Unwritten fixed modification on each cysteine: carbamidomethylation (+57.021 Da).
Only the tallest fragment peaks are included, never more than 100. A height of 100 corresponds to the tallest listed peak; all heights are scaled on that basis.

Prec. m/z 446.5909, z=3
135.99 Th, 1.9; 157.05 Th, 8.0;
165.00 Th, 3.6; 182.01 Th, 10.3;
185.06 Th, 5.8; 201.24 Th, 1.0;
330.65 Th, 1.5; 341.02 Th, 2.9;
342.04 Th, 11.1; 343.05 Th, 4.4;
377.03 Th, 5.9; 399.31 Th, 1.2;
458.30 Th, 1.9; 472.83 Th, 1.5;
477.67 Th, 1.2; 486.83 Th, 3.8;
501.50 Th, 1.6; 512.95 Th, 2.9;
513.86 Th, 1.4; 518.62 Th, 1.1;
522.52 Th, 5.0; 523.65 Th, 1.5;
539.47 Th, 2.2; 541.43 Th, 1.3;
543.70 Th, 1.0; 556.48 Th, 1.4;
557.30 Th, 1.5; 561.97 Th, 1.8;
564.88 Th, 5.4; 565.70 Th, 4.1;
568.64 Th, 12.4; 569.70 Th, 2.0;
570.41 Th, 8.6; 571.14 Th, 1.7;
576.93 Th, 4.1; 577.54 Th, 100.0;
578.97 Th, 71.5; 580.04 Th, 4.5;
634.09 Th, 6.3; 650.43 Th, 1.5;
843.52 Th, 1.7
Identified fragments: 182.01 is y1 +Y | 512.95 is y8^2+ | 577.54 is y9^2+ +Q[+0.9840] | 634.09 is y10^2+ +I | 185.06 is b2 +AI | 522.52 is b9^2+ | 578.97 is b10^2+ +I | 157.05 is a2 | 568.64 is y9-NH3^2+ or y9-H2O^2+
Putative peptide: AIQ[+0.9840]KVFARQIY (prob. 0.90); or AIQKVFARQ[+0.9840]IY (prob. 0.05)
Modified residues: deamidation on Q3
Molecular formula: C63H100N16O16
Theoretical neutral mass: 1336.7503 Da
Share of listed intensity explained: 71%
Bond coverage: 5 of 10
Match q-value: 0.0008
Protein: Enolase 1-1 (eno101, P40370)
Location: 2-12
Protein's organism: Schizosaccharomyces pombe

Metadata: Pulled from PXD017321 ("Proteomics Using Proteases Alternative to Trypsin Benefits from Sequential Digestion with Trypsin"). The biological material was derived from Schizosaccharomyces pombe OY26. Note that the data were acquired on LTQ Orbitrap Elite with CID fragmentation. Fragment tolerance: 0.5 m/z.